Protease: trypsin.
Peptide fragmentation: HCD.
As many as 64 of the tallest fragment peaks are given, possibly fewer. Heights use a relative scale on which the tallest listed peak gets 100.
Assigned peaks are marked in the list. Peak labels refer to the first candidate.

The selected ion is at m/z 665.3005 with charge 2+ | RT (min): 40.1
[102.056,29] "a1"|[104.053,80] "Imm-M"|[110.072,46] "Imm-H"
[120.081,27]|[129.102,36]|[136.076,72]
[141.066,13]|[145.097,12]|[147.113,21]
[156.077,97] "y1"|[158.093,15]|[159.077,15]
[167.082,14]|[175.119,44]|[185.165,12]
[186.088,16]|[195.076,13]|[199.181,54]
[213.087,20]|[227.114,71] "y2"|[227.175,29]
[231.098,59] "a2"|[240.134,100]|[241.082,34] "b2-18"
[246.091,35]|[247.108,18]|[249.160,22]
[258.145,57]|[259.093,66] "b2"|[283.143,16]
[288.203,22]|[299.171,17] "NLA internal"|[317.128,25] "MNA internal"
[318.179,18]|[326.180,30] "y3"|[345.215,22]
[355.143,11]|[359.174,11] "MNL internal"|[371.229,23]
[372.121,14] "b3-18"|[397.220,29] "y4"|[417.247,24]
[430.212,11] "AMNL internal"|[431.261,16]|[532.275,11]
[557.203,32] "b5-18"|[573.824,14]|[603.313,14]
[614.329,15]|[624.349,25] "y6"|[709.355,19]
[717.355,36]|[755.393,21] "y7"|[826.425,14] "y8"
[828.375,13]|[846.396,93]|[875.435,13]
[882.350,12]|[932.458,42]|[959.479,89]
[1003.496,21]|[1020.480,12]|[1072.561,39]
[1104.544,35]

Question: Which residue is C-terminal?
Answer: That is histidine (H).

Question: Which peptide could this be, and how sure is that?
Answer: EEMNAMNLAVAH
Probability: 99%

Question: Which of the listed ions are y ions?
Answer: y1, y2, y3, y4, y6, y7 and y8.

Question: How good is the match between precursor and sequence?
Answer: +0.9 ppm, based on a calculated m/z of 665.2999.

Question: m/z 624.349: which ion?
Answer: The peak at m/z 624.349 belongs to y6, i.e. the last 6 residues (NLAVAH), charge 1+.

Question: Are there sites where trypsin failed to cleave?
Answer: None were missed.